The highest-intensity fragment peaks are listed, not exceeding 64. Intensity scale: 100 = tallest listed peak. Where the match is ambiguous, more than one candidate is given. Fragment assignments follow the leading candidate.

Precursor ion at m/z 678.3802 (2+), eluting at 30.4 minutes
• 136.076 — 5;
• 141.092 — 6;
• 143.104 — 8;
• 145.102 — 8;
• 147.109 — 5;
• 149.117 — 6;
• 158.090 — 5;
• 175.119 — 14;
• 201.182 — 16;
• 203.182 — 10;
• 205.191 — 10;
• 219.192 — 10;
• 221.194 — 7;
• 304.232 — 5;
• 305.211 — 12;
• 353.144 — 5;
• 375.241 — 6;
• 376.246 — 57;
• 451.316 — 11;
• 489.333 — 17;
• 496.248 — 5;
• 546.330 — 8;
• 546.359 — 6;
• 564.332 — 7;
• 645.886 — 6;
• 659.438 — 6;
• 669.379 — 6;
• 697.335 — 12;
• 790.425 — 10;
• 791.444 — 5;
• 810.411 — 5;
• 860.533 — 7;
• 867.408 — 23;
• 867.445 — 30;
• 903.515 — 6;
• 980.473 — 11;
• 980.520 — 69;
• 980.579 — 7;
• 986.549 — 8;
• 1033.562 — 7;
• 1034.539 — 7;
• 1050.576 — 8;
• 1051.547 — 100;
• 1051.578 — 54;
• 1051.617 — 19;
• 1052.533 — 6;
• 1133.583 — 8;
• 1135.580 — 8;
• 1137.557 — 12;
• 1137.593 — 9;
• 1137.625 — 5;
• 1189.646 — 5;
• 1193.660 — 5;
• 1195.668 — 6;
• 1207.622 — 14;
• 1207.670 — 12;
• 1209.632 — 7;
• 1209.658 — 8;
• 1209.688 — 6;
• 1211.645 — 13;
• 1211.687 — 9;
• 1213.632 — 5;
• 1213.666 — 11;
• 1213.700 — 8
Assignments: 175.119 = y1, 496.248 = y4, 697.335 = y6, 810.411 = y7, 867.445 = y8, 980.520 = y9, 376.246 = b1, 489.333 = b2, 546.359 = b3, 659.438 = b4, 158.090 = y1-NH3, 669.379 = precursor-H2O²⁺, 305.211 = intact tag
Interpretation: (+304.21)-ALGLSNFSSR
How sure: 99%
PTMs: an iTRAQ 8-plex tag on the N-terminus
Molecular formula: C52[13C]7H98N17[15N]O18
Matched intensity: 30%
Bond coverage: 6 of 9
From protein: Aldo-keto reductase family 1 member A1 (AKR1A1, A0ABI8A098)
Protein positions: 164-173
Order not shown by the fragments: S5-N6, F7-S9

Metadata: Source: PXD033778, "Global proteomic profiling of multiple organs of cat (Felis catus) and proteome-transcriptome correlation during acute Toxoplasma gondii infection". The sample derives from Felis catus. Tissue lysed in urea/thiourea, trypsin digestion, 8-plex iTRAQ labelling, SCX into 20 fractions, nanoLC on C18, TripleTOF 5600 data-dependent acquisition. Conditions of this sample: time: 7 days post-infection. Digestion protease: trypsin. MS used: TripleTOF 5600.